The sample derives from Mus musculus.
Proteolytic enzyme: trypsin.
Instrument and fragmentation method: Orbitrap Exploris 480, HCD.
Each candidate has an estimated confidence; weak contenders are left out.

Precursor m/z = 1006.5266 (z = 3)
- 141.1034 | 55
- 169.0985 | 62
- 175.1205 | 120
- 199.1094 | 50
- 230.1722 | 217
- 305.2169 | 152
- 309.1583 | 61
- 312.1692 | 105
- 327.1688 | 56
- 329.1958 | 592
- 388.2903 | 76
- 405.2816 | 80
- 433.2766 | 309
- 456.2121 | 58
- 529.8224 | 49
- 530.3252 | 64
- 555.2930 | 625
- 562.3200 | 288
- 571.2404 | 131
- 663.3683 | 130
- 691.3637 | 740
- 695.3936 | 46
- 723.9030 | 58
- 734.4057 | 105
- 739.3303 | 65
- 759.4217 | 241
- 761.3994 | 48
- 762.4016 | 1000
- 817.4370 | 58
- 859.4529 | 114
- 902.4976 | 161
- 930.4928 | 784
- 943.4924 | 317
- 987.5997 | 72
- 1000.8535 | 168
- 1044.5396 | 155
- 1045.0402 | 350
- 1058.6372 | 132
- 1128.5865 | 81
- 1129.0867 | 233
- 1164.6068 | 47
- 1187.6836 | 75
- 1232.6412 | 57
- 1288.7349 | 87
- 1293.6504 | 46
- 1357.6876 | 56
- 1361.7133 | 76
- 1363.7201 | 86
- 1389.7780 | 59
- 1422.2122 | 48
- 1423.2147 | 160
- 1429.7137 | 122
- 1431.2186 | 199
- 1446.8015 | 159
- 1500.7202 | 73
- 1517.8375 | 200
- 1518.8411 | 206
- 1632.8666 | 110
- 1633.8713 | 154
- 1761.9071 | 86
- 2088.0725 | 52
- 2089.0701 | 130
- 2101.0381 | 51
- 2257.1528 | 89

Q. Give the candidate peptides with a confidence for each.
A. (+304.21)-QEEAPAPTQEDAGTTEAK(+304.21)PEPGR (secure, 99%)

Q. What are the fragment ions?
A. 141.1034 is int. AP-28; 169.0985 is int. AP; 175.1205 is y1; 199.1094 is int. PT; 305.2169 is tag ion; 309.1583 is int. PTQ-18; 312.1692 is y3-17; 327.1688 is int. PTQ; 329.1958 is y3; 405.2816 is a1; 433.2766 is b1; 456.2121 is int. PTQE; 529.8224 is y7^2; 530.3252 is y7^2 iso1; 555.2930 is y5; 562.3200 is b2; 571.2404 is int. PTQED; 663.3683 is a3; 691.3637 is b3; 695.3936 is y10^2; 723.9030 is y11^2; 734.4057 is a4; 759.4217 is y12^2; 762.4016 is b4; 859.4529 is b5; 902.4976 is a6; 930.4928 is b6; 987.5997 is y6; 1000.8535 is p-17^3; 1044.5396 is y17^2; 1045.0402 is y17^2 iso1; 1058.6372 is y7; 1128.5865 is b8; 1187.6836 is y8; 1288.7349 is y9; 1389.7780 is y10; 1422.2122 is b22^2; 1446.8015 is y11; 1500.7202 is b11; 1517.8375 is y12; 1518.8411 is y12 iso1; 1632.8666 is y13; 1633.8713 is y13 iso1; 1761.9071 is y14; 2088.0725 is y17

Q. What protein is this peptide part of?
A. Serine/threonine-protein kinase WNK2 (Wnk2, Q3UH66), residues 145 to 167.

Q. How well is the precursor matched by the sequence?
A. Calculated m/z: 1006.5151; error: +11.4 ppm.

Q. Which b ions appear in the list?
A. b1, b2, b3, b4, b5, b6, b8, b11 and b22.